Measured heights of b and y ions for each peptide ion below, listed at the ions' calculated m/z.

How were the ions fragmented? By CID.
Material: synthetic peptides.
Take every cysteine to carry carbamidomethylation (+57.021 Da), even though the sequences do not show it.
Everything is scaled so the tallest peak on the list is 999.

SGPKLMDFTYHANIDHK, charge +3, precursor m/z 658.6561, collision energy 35
200.103 | 1 = y3^2
242.114 | 5 = b3
242.150 | 5 = b5^2
284.172 | 100 = y2
349.185 | 8 = y6^2
365.184 | 7 = b7^2
370.208 | 14 = b4
399.199 | 29 = y3
417.714 | 34 = y7^2
438.718 | 7 = b8^2
483.293 | 28 = b5
489.242 | 18 = b9^2
499.246 | 15 = y8^2
512.283 | 19 = y4
549.770 | 22 = y9^2
570.773 | 26 = b10^2
614.333 | 186 = b6
623.304 | 146 = y10^2
626.326 | 60 = y5
639.303 | 112 = b11^2
674.821 | 90 = b12^2
680.818 | 20 = y11^2
697.363 | 67 = y6
729.360 | 165 = b7
731.843 | 47 = b13^2
746.338 | 30 = y12^2
788.385 | 40 = b14^2
802.880 | 25 = y13^2
834.422 | 60 = y7
845.898 | 999 = b15^2
866.927 | 19 = y14^2
876.428 | 28 = b8
914.428 | 141 = b16^2
977.476 | 35 = b9
997.485 | 18 = y8
1098.533 | 5 = y9
1140.539 | 66 = b10
1245.601 | 1 = y10
1277.598 | 5 = b11
1348.635 | 1 = b12
1690.789 | 1 = b15

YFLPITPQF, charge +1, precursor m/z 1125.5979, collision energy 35
391.198 | 350 = y3
424.223 | 17 = b3
492.245 | 195 = y4
521.276 | 14 = b4
605.329 | 7 = y5
634.360 | 26 = b5
702.382 | 999 = y6
735.408 | 655 = b6
815.466 | 333 = y7
832.460 | 23 = b7
960.519 | 160 = b8
962.535 | 3 = y8

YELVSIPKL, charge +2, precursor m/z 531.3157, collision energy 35
235.670 | 1 = y4^2
260.197 | 34 = y2
279.186 | 1 = y5^2
293.113 | 703 = b2
328.721 | 1 = y6^2
357.250 | 624 = y3
385.263 | 18 = y7^2
406.197 | 383 = b3
449.784 | 5 = y8^2
465.768 | 30 = b8^2
470.334 | 155 = y4
505.266 | 349 = b4
557.366 | 767 = y5
592.298 | 66 = b5
656.434 | 424 = y6
705.382 | 171 = b6
769.518 | 999 = y7
802.435 | 8 = b7
898.561 | 35 = y8
930.529 | 24 = b8

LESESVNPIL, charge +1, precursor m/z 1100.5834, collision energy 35
330.166 | 5 = b3
342.239 | 174 = y3
456.282 | 878 = y4
459.209 | 48 = b4
546.241 | 38 = b5
555.350 | 107 = y5
642.382 | 173 = y6
645.309 | 124 = b6
759.352 | 999 = b7
771.425 | 99 = y7
856.405 | 191 = b8
858.457 | 331 = y8
969.489 | 719 = b9
987.499 | 70 = y9

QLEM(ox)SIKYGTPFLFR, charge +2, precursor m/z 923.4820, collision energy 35
322.187 | 56 = y2
371.193 | 31 = b3
419.235 | 5 = y7^2
435.271 | 34 = y3
505.255 | 13 = b8^2
518.228 | 36 = b4
564.814 | 26 = y9^2
584.289 | 20 = b10^2
605.260 | 61 = b5
621.356 | 12 = y10^2
679.393 | 537 = y5
706.350 | 105 = b12^2
718.344 | 86 = b6
738.389 | 186 = y12^2
762.892 | 45 = b13^2
780.440 | 171 = y6
802.911 | 258 = y13^2
836.426 | 39 = b14^2
837.462 | 771 = y7
846.439 | 68 = b7
859.453 | 255 = y14^2
1000.525 | 999 = y8
1009.502 | 98 = b8
1066.524 | 58 = b9
1128.620 | 791 = y9
1167.571 | 147 = b10
1241.704 | 117 = y10
1328.736 | 162 = y11
1411.693 | 54 = b12
1475.771 | 65 = y12
1524.777 | 30 = b13
1604.814 | 47 = y13
1671.845 | 69 = b14
1717.898 | 5 = y14

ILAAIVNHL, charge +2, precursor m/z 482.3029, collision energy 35
227.175 | 383 = b2
269.161 | 109 = y2
298.182 | 147 = y5^2
298.213 | 147 = b3
369.219 | 437 = y7^2
369.250 | 437 = b4
383.204 | 138 = y3
416.756 | 282 = b8^2
425.761 | 135 = y8^2
581.402 | 85 = b6
595.356 | 311 = y5
666.393 | 245 = y6
695.445 | 12 = b7
737.430 | 999 = y7
832.504 | 88 = b8
850.515 | 58 = y8